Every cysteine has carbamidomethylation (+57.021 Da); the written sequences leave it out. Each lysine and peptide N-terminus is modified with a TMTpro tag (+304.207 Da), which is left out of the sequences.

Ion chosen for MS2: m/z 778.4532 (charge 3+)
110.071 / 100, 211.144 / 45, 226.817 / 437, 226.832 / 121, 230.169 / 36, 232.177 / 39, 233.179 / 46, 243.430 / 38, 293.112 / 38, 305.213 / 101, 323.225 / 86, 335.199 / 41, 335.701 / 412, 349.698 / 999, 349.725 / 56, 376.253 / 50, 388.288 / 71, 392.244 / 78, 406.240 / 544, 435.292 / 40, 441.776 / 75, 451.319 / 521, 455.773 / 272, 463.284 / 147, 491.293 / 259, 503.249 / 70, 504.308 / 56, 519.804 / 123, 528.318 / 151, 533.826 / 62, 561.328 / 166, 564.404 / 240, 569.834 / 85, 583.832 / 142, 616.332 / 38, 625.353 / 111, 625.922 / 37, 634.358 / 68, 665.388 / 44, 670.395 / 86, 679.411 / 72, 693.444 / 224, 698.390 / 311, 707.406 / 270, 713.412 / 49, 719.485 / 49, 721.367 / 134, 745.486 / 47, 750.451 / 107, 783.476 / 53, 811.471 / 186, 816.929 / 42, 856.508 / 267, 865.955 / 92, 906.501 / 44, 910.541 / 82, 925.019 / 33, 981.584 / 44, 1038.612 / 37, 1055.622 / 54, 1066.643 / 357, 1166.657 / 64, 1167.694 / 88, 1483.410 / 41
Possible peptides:
1. AQGHIVAGQTPLYEIK	secure, 99%
Elemental formula: C94[13C]14H175N23[15N]4O29
Share of listed intensity explained: 65%
Cleavages seen: 14 of 15
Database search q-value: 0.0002
Explained peaks: y1 +K = 451.319 | y2 +I = 564.404 | y3 +E = 693.444 | y4 +Y = 856.508 | y6 +PL = 1066.643 | y6++ = 533.826 | y7 +T = 1167.694 | b1 +A = 376.253 | b2 +Q = 504.308 | b3 +G = 561.328 | b4 +H = 698.390 | b4++ = 349.698 | b5 +I = 811.471 | b5++ = 406.240 | b6 +V = 910.541 | b6++ = 455.773 | b7 +A = 981.584 | b7++ = 491.293 | b8++ +G = 519.804 | b9 +Q = 1166.657 | b9++ = 583.832 | b10++ +T = 634.358 | b10-H2O++ = 625.353 | a4 = 670.395 | a5 = 783.476 | PL internal = 211.144 | YE internal = 293.112 | PLYE internal = 503.249 | PLYEI internal = 616.332 | imm H = 110.071 | tag ion = 305.213

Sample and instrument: The sample was digested using trypsin. Analysis was carried out on Orbitrap Fusion Lumos.